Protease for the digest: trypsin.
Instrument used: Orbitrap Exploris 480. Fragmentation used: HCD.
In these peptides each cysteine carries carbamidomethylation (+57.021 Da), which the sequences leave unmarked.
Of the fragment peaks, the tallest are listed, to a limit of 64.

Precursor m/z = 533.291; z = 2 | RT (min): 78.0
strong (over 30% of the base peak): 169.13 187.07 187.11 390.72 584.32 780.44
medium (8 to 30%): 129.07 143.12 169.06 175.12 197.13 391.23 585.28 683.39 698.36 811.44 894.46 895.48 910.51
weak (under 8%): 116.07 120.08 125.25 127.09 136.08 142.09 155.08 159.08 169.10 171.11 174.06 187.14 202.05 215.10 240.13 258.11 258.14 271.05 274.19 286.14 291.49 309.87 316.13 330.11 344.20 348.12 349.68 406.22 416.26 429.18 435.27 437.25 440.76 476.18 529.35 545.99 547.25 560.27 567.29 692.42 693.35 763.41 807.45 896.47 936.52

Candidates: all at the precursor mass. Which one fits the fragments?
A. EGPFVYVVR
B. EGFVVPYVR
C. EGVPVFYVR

The answer is C, EGVPVFYVR. b and y ions matched in the spectrum: 4 for A, 5 for B and 10 for C.

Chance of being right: 0.99
Explained peaks: 120.08: imm. F, 136.08: imm. Y, 159.08: a2, 169.06: b2-H2O, 169.13: VP-CO internal, 175.12: y1, 187.07: b2, 197.13: VP internal, 258.14: a3, 274.19: y2, 286.14: b3, 344.20: PVF internal, 390.72: y6 2+, 437.25: y3, 567.29: y4-NH3, 584.32: y4, 683.39: y5, 763.41: y6-NH3, 780.44: y6, 936.52: y8